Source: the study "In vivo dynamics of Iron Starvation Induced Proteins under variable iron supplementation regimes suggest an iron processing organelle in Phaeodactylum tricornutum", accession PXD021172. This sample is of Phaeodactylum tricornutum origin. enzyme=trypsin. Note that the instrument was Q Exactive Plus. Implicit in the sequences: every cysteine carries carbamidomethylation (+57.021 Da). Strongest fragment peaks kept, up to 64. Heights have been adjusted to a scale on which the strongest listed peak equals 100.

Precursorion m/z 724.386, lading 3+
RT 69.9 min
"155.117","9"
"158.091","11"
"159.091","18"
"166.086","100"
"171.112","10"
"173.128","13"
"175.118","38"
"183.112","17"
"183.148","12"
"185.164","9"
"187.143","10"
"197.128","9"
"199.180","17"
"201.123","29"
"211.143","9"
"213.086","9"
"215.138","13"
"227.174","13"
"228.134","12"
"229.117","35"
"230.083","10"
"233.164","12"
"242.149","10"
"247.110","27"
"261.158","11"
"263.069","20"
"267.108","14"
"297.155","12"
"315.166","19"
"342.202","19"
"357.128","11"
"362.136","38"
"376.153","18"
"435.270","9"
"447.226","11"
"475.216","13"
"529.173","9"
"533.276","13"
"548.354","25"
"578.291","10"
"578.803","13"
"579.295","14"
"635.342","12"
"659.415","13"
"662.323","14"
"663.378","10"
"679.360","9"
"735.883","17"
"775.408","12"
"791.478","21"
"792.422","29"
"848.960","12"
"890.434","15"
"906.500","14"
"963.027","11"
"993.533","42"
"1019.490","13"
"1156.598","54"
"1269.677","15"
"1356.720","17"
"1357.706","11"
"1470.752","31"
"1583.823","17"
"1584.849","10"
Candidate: VM(ox)DLIINSLYSDKDIFLR (very strong, 99%)
Formula: C98H159N23O30S | Theoretical neutral mass: 2170.1344 Da | Share of listed intensity explained: 65% | Bond coverage: 15 of 17 | Residues whose order the peaks leave open: V1-M2, F16-L17
Identified fragments: y1 +R (175.12) | y3 +FL (435.27) | y4 +I (548.35) | y5 +D (663.38) | y6 +K (791.48) | y7 +D (906.50) | y8 +S (993.53) | y9 +Y (1156.60) | y9++ (578.80) | y10 +L (1269.68) | y10++ (635.34) | y11 +S (1356.72) | y12 +N (1470.75) | y12++ (735.88) | y13 +I (1583.82) | y13++ (792.42) | y14++ +I (848.96) | y16++ +DL (963.03) | b2 +VM(ox) (247.11) | b3 +D (362.14) | b4 +L (475.22) | y1-NH3 (158.09) | b2-CH4SO (183.11) | a4 (447.23) | internal SL-CO (173.13) | internal LI-CO (199.18) | internal SL (201.12) | internal LI (227.17) | internal IN (228.13) | internal DL (229.12) | internal IF-CO (233.16) | internal IF (261.16) | internal M(ox)D (263.07) | internal INS-H2O (297.16) | internal INS (315.17) | internal DLI (342.20) | internal M(ox)DL (376.15)